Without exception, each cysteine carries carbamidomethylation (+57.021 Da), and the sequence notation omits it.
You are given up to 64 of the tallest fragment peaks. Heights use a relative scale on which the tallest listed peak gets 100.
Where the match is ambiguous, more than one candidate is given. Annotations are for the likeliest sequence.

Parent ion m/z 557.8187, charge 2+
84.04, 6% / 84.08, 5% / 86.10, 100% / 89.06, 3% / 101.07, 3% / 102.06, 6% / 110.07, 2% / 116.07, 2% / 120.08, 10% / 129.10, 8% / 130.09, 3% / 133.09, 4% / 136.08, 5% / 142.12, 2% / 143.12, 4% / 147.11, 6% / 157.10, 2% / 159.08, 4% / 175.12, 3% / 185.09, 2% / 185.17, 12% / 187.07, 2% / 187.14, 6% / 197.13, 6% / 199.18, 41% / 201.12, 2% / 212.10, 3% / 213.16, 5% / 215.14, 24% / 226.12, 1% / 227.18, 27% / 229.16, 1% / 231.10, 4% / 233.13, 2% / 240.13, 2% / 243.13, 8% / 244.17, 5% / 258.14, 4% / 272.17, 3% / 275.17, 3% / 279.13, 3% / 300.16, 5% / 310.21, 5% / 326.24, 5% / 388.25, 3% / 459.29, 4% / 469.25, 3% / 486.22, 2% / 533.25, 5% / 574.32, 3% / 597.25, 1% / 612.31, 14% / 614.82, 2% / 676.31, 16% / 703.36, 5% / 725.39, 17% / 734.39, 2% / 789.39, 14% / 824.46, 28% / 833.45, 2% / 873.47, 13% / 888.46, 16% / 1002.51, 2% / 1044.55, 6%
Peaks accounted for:
86.10 Imm-L/I
175.12 y1
185.17 internal IV-CO
199.18 a2
212.10 internal NP
213.16 internal IV
227.18 b2
272.17 y2
326.24 b3
469.25 y4-CH4SO
533.25 y4
612.31 y5-CH4SO
676.31 y5
725.39 y6-CH4SO
789.39 y6
824.46 y7-CH4SO
888.46 y7
Top candidate: LIVIE(me)M(ox)NPR
Reliability: good, 90%
PTMs: methylation on E5 and oxidation on M6
Intensity explained: 61%
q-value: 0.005
Neutral mass: 1113.623 Da
Stretches of unproven order: M6-N7

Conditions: Protein cleavage by trypsin. MS used: Q Exactive. The peak lists were processed by MaxQuant, which moves fragments of known charge to their 1+ m/z.